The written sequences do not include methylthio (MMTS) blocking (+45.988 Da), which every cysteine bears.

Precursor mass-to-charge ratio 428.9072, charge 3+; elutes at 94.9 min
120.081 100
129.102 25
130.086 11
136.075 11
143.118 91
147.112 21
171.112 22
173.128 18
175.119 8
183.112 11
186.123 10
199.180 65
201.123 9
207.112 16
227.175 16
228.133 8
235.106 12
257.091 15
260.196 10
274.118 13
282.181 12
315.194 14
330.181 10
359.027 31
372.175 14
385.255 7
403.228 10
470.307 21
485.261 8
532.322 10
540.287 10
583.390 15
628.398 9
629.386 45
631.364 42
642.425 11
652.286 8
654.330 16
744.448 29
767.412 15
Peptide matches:
- AVFSLLNHAANK	99%
Molecular formula: C58H93N17O16
Error: +0.9 ppm
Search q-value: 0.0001
Protein's organism: Saccharomyces cerevisiae
Order taken from the database: A1-V2, F3-L5, A9-N11
Marked peaks:
imm(F) 120.081
y1-H2O 129.102
y1-NH3 130.086
a2 143.118
y1 147.112
b2 171.112
y4 403.228
y5 540.287
y6 654.330
y7 767.412

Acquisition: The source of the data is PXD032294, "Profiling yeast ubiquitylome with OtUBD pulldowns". The sample comes from Saccharomyces cerevisiae. Recorded for this sample: material: whole cell lysate, affinity pulldown eluate; medium: YPD; time: mid-exponential phase. The protease used was trypsin. MS/MS acquired on Q Exactive.